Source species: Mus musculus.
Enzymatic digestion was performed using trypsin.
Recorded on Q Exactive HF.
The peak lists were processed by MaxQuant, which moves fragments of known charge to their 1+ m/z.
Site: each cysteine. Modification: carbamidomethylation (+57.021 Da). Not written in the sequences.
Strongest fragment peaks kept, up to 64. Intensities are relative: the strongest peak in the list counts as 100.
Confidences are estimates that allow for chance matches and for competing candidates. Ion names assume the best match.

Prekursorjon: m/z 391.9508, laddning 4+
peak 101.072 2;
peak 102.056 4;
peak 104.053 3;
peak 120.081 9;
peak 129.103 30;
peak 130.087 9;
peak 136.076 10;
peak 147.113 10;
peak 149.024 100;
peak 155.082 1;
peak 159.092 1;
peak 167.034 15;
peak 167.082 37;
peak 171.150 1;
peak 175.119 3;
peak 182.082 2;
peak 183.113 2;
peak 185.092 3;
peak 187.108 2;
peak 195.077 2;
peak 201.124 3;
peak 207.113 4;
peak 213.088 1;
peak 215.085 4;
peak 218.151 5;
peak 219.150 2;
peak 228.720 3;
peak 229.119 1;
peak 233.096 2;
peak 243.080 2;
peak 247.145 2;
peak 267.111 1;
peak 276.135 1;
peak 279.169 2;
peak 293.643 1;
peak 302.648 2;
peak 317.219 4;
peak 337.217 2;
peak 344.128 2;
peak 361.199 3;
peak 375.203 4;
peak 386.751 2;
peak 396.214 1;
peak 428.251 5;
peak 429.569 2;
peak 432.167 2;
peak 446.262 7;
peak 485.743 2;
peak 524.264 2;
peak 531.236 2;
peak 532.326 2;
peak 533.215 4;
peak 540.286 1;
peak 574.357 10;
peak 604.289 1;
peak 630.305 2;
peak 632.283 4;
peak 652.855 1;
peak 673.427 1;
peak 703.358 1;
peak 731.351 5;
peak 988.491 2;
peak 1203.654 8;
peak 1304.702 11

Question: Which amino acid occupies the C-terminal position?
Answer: Lysine, K.

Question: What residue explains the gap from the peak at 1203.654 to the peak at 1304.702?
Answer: The spacing of 101.048 matches threonine (T), whose residue mass is 101.048.

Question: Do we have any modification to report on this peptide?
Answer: No, none.

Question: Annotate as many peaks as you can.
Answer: a1 = 102.056, imm(M) = 104.053, y1-H2O = 129.103, y1-NH3 = 130.087, y1 = 147.113, y2-NH3 = 201.124, y2 = 218.151, a2 = 233.096, b2-H2O = 243.080, y5-NH3++ = 279.169, y3 = 317.219, y6++ = 337.217, b3-H2O = 344.128, y7++ = 386.751, y4-H2O = 428.251, internal CRD = 432.167, y4 = 446.262, internal CRDV = 531.236, internal TCRD = 533.215, y5 = 574.357, y11++ = 652.855, y6 = 673.427, y10 = 1203.654, y11 = 1304.702

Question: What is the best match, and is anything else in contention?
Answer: EMTCRDVVKEVAK [99%]

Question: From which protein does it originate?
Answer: Proteasome subunit alpha type-3 (Psma3, O70435), residues 184 to 196.

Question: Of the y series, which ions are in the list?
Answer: y1, y2, y3, y4, y5, y6, y7, y10 and y11.

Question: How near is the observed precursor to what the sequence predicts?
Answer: Theoretical m/z 391.9510; mass error -0.5 ppm.